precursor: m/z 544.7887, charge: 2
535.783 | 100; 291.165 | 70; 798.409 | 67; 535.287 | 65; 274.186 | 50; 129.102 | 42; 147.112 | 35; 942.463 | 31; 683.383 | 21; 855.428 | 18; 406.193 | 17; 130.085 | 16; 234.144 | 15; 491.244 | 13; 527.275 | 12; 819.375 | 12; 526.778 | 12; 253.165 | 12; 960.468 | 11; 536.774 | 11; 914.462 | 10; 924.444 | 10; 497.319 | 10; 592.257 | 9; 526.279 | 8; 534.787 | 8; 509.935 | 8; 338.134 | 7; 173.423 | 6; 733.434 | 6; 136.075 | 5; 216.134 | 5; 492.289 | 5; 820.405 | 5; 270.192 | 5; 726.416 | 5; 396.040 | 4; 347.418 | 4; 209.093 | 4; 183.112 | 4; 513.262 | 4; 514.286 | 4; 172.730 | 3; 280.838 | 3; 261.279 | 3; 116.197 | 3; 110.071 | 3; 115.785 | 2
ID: IRVQGEDGSK
Posterior probability: 0.99
Formula: C44H77N15O17
Precursor mass error: +0.6 ppm
Intensity explained: 64%
Bonds covered: 6 of 9
Protein's organism: Enterocloster citroniae
Observed mass: 1087.563 Da
Order not shown by the fragments: I1-R2, V3-Q4, G5-E6
Fragment assignments:
129.102 → y1-H2O
130.085 → y1-NH3
147.112 → y1
216.134 → y2-H2O
234.144 → y2
253.165 → b2-NH3
270.192 → b2
291.165 → y3
406.193 → y4
497.319 → b4
535.783 → precursor-H2O++
592.257 → y6
683.383 → b6
798.409 → b7
819.375 → y8
855.428 → b8
914.462 → a9
924.444 → b9-H2O
942.463 → b9

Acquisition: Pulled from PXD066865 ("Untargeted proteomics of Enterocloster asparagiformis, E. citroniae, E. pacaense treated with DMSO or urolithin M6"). Sample conditions: material: cell lysate; treatment: vehicle (DMSO); time: 4 h. Enzyme used for proteolysis: trypsin. The instrument used was Orbitrap Fusion.